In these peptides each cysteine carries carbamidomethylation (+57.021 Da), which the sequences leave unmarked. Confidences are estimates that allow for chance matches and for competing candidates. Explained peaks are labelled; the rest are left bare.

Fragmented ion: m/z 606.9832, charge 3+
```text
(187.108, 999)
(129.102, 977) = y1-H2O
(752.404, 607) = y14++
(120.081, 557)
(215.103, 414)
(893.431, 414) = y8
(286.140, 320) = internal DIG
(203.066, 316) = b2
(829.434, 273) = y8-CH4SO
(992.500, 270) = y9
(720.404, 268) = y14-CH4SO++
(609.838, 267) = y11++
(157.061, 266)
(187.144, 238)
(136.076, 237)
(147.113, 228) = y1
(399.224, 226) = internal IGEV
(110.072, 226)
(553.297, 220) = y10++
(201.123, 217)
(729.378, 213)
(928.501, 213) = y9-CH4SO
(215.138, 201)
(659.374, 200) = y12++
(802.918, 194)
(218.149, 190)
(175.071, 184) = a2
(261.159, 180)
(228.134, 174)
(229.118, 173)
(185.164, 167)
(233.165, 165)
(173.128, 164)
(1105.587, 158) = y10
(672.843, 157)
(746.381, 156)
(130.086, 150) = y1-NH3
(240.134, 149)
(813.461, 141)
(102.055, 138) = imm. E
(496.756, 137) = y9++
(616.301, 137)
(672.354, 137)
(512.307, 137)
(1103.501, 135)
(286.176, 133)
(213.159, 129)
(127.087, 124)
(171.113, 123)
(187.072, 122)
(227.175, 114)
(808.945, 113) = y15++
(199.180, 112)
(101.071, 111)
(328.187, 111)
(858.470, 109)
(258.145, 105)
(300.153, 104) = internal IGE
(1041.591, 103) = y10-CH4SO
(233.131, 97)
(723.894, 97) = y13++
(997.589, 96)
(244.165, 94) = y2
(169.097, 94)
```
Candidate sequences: {"SDIGEVILVGGM[Oxidation]TRMPK": "70%", "SDIGEVILVGGMTRM[Oxidation]PK": "30%"}
The fragments leave the site open.
Protein: Stress-70 protein, mitochondrial (HSPA9, P38646); Protein positions: 378-394; Protein's organism: Homo sapiens

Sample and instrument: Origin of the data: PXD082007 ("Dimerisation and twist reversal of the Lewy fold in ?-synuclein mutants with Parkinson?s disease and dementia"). Biological source: Homo sapiens. Proteins were proteolysed with trypsin. Precursors were fragmented using HCD.